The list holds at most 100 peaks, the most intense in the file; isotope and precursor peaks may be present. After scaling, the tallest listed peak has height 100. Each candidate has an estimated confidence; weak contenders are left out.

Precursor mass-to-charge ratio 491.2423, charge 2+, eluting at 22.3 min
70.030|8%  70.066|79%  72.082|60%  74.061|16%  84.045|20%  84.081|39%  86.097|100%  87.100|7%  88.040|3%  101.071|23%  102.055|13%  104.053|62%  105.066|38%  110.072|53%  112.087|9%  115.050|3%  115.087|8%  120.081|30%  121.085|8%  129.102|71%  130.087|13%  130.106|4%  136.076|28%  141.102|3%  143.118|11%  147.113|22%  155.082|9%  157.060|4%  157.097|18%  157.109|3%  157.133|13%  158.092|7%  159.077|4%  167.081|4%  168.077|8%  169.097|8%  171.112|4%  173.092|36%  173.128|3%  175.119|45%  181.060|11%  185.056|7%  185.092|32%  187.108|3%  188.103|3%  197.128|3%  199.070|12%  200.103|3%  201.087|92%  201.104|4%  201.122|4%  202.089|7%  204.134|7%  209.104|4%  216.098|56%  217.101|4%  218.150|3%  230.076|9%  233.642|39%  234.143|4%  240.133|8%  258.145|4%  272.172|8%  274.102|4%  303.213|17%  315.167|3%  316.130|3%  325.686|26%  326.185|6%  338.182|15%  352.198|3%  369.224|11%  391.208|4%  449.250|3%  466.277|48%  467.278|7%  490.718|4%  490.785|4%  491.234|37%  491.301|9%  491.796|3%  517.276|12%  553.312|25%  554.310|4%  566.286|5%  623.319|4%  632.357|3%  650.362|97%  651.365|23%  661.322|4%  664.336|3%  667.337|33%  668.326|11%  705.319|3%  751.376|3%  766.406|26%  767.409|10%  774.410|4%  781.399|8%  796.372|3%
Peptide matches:
  AEMPSPPPR | 90%
Formula: C42H68N12O13S | Error: -5.0 ppm | Matched intensity: 41% | Bond coverage: 7 of 8 | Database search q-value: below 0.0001 | Protein: Serine/threonine protein kinase (MXAN_2586, Q1D968) | Species: Myxococcus xanthus | Precursor neutral mass: 980.470 Da | Residues whose order the peaks leave open: A1-E2
Annotated peaks: 70.066 imm. P, 84.045 imm. E-H2O, 102.055 imm. E, 104.053 imm. M, 112.087 imm. R-NH3, 157.109 y1-H2O, 158.092 y1-NH3, 173.092 a2, 175.119 y1, 201.087 b2, 202.089 b2 M+1, 233.642 y4++, 234.143 y4++ M+1, 272.172 y2, 316.130 int. MPS, 325.686 y6++, 326.185 y6++ M+1, 352.198 y3-NH3, 369.224 y3, 391.208 y7++, 449.250 y4-NH3, 466.277 y4, 467.278 y4 M+1, 553.312 y5, 554.310 y5 M+1, 632.357 y6-H2O, 650.362 y6, 651.365 y6 M+1, 781.399 y7

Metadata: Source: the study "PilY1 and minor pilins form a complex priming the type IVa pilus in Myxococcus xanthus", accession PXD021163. Source species: Myxococcus xanthus DK 1622. Peptides were produced with trypsin as the protease. Acquired on Q Exactive.